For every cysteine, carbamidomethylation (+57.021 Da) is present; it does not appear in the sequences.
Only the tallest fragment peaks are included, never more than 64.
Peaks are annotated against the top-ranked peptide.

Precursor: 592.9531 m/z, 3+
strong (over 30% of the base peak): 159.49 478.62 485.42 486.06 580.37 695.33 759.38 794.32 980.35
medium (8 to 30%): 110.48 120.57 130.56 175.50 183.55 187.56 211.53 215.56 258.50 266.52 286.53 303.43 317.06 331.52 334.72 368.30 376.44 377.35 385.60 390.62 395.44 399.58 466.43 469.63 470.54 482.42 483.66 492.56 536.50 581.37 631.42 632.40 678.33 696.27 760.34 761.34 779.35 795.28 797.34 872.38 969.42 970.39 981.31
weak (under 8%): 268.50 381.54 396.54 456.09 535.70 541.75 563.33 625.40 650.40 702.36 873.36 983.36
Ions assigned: 303.43 -> y2, 399.58 -> b7++, 466.43 -> y3, 492.56 -> b8++ or b12+++, 541.75 -> b9++, 563.33 -> y4-NH3, 580.37 -> y4, 581.37 -> y4 13C, 632.40 -> b6-H2O, 650.40 -> b6, 678.33 -> y5-NH3, 695.33 -> y5, 696.27 -> y5 13C, 794.32 -> y6, 795.28 -> y6 13C, 797.34 -> b7, 980.35 -> y7, 981.31 -> y7 13C, 983.36 -> b8
Match: HKEPGTFWVDNYQR (99%)
Calculated mass: 1775.8380 Da; Explained intensity: 37%; Bonds covered: 7 of 13; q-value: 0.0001; Species: Drosophila melanogaster; Precursor neutral mass: 1775.837 Da

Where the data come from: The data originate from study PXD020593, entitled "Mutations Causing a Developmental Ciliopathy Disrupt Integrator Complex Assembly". Species listed for the study: Drosophila melanogaster and Homo sapiens. The study identifies INTS13 germline variants in families with an oral-facial-digital ciliopathy and tests how they affect Integrator complex assembly. These runs are affinity pull-downs from nuclear extracts of S2 cells expressing tagged wild-type INTS13, the two patient-derived INTS13 variants, or INTS15, compared with control pull-downs, to identify co-purifying Integrator subunits. Experimental condition: strain: S2. The protease used was trypsin. The mass spectrometer was Orbitrap Fusion. The fragment scans are low resolution (about ±0.5 m/z).